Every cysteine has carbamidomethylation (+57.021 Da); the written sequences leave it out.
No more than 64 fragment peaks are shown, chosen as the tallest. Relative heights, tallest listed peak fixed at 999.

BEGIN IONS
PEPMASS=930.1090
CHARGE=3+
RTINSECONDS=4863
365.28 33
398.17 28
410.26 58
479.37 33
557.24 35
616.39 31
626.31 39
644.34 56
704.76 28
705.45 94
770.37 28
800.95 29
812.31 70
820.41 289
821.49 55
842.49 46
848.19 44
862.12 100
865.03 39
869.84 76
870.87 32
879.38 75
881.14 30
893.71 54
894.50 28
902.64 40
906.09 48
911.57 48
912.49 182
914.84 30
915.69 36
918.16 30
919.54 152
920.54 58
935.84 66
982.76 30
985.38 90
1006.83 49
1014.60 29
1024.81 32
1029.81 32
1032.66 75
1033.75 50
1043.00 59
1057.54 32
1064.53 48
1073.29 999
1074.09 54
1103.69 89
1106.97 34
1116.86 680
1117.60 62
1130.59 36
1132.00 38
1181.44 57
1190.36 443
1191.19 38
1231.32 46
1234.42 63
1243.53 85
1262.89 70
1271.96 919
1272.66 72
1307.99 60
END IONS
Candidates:
#1 FVYFSPFDYDRTFALVDQCLER - very strong
Calculated mass: 2787.3003 Da
Precursor error: +1.7 ppm
Intensity explained: 66%
Bonds covered: 11 of 21
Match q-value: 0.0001
Species: Trypanosoma brucei
Order not shown by the fragments: F1-V2, P6-D8, Y9-F13, Q18-L20, E21-R22
What each peak is: 705.45 y5, 820.41 y6, 919.54 y7, 1032.66 y8, 1103.69 y9, 893.71 y14++, 1073.29 y17++, 1116.86 y18++, 1190.36 y19++, 1271.96 y20++, 410.26 b3, 644.34 b5, 985.38 b16++, 1243.53 b20++, 1014.60 y8-H2O, 821.49 y6 isotope, 920.54 y7 isotope, 1033.75 y8 isotope

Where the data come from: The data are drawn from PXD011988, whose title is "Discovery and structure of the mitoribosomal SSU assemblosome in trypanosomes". Organism of origin: Trypanosoma brucei brucei TREU927. The sample: strain: TREU927; material: affinity-purified mitoribosomal small subunit assembly intermediate. Proteins were proteolysed with trypsin. The spectra were recorded on LTQ Orbitrap Elite. Fragment masses are of low resolution, good to about 0.5 m/z.